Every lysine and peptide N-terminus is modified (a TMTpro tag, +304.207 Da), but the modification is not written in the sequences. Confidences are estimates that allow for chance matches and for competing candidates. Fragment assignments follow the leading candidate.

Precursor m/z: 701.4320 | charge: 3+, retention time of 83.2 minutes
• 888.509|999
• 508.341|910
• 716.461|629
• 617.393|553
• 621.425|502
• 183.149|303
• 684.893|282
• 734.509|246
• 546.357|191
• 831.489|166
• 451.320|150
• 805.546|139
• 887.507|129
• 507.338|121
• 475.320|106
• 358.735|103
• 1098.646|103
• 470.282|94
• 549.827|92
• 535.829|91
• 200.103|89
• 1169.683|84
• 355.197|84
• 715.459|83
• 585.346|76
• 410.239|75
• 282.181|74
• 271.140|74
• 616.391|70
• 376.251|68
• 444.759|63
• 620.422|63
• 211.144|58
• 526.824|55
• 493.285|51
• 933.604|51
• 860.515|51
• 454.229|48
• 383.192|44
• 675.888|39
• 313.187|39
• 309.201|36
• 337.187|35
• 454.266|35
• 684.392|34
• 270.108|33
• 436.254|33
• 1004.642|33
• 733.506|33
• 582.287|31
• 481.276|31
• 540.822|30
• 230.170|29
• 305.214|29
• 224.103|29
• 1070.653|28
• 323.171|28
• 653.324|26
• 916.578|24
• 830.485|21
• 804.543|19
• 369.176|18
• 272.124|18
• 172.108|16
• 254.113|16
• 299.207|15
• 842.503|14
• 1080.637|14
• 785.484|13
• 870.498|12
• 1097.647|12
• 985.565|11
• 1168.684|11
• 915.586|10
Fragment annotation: {"y1": 451.320, "y2": 508.341, "y3": 621.425, "y4": 734.509, "y5": 805.546, "y6": 933.604, "y7": 1004.642, "b1": 376.251, "b2": 475.320, "b3": 546.357, "b4": 617.393, "b5": 716.461, "b6": 831.489, "b7": 888.509, "b8": 985.565, "b9": 1098.646, "b10": 1169.683, "y6-NH3": 916.578, "b7-H2O": 870.498, "b9-H2O": 1080.637, "a7": 860.515, "a9": 1070.653, "int(AQ-CO)": 172.108, "int(PI-CO)": 183.149, "int(AQ)": 200.103, "int(PI)": 211.144, "int(N[Deamidated]GP)": 270.108, "int(AQA)": 271.140, "int(VN[Deamidated]G)": 272.124, "int(PIA)": 282.181, "int(IAQ)": 313.187, "int(VN[Deamidated]GP)": 369.176, "int(N[Deamidated]GPI)": 383.192, "int(PIAQ)": 410.239, "int(PIAQA)": 481.276, "whole tag": 305.214}
Interpretation: AVAAVN[Deamidated]GPIAQALIGK (confidence 50%); AVAAVN[Deamidated]GPIAQAILGK (confidence 50%)

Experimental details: Digested with trypsin. Mass spectrometer: Orbitrap Fusion Lumos.